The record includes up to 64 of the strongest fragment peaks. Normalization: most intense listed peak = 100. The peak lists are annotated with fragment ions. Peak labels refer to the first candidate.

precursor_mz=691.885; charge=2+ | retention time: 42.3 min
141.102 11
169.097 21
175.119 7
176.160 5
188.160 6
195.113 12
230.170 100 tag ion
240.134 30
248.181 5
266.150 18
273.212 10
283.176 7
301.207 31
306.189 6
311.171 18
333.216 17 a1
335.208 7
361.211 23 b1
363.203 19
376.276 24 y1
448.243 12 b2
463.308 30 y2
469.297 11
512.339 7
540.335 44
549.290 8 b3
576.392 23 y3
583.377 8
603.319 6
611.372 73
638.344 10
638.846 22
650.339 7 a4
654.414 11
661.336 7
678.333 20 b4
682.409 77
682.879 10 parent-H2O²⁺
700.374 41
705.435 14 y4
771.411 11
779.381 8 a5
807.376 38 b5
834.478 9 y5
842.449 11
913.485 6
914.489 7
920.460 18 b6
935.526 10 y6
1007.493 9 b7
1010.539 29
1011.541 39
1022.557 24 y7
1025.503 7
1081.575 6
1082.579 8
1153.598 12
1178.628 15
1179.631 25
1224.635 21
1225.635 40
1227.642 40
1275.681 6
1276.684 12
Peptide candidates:
#1 [+229.1629]-MSTEELSK[+229.1629] | very strong, 99%
Modified residues: a TMT 6/10/11-plex tag on the N-terminus and a TMT 6/10/11-plex tag on K8
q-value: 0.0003
From protein: Paired amphipathic helix protein Sin3a (Sin3A, A0A0B4K765)
Protein positions: 1130-1137
Precursor neutral mass: 1381.755 Da
Residues whose order the peaks leave open: none

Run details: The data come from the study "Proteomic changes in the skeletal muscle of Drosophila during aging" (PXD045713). The biological source of the sample is Drosophila melanogaster. The protein sample was treated with trypsin for digestion. Measured on Orbitrap Fusion (HCD).